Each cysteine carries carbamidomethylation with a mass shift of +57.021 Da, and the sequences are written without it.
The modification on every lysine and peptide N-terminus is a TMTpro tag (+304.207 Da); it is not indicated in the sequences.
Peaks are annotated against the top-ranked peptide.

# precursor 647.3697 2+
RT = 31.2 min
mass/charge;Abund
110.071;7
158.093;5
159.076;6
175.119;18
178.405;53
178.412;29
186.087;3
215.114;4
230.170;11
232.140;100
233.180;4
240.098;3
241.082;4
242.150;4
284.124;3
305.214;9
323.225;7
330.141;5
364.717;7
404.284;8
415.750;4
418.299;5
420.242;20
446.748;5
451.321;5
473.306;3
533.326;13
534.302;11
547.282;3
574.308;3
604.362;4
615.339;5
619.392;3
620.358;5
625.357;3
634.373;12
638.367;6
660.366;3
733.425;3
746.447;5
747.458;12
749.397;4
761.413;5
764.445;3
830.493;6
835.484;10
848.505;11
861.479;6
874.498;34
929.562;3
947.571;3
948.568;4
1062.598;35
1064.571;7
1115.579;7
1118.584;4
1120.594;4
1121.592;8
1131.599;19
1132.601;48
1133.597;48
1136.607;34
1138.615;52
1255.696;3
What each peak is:
- y1 +R, 175.119
- y2 +G, 232.140
- y5 +TVD, 547.282
- y6 +L, 660.366
- y7 +T, 761.413
- y8 +I, 874.498
- b1 +D, 420.242
- b2 +I, 533.326
- b3 +T, 634.373
- b4 +L, 747.458
- b5 +T, 848.505
- b6 +V, 947.571
- b7 +D, 1062.598
- y1-NH3, 158.093
- y2-NH3, 215.114
- y3-NH3, 330.141
- b5-H2O, 830.493
- b6-H2O, 929.562
- precursor-H2O^2+, 638.367
- tag ion, 305.214
Best match: DITLTVDGR (prob. 99%)
PTMs: only the fixed ones
Error: -0.9 ppm
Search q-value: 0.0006
Protein: Ethanolamine-phosphate cytidylyltransferase (PCYT2, Q99447)
Position in protein: 115-123
Cleavage: one end was not made by the enzyme

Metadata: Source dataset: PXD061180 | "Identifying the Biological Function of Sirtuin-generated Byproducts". The sample was taken from Homo sapiens. Proteins were subjected to digestion with trypsin. Acquisition: HCD on Orbitrap Fusion Lumos.